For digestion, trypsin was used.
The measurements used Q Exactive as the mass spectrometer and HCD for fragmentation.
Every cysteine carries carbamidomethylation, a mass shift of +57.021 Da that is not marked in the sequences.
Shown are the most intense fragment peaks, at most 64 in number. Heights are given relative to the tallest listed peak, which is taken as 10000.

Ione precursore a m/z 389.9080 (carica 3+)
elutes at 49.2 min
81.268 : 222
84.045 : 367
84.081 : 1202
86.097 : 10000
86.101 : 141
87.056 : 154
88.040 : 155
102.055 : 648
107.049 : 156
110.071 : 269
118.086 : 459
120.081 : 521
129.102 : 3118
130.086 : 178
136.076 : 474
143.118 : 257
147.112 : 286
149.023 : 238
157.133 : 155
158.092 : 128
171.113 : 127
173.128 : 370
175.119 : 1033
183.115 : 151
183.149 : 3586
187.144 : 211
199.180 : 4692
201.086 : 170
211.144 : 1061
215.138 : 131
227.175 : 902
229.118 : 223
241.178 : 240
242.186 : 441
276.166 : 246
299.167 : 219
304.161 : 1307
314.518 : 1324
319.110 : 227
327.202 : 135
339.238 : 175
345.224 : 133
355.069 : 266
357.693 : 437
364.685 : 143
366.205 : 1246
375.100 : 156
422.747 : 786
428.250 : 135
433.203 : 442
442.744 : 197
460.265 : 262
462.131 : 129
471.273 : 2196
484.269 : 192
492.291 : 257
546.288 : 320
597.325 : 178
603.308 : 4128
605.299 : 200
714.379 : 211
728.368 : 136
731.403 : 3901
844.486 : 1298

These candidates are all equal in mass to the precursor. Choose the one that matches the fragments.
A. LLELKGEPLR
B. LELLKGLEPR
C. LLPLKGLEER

Candidate C: LLPLKGLEER.

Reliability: high, 99%
Fragment assignments: y1 at 175.12, y2 at 304.16, y3 at 433.20, y4 at 546.29, y5 at 603.31, y6 at 731.40, y6++ at 366.21, y7 at 844.49, y7++ at 422.75, y8++ at 471.27, y8+++ at 314.52, b2 at 227.18, y1-NH3 at 158.09, y6-NH3 at 714.38, y6-NH3++ at 357.69, a2 at 199.18, int. GL-CO at 143.12, int. GL at 171.11, int. LP-CO at 183.15, int. LP at 211.14, int. LK at 242.19, int. PLK at 339.24, int. KGLE at 428.25, imm. E-H2O at 84.05, imm. K-NH3 at 84.08, imm. L/I at 86.10, imm. E at 102.06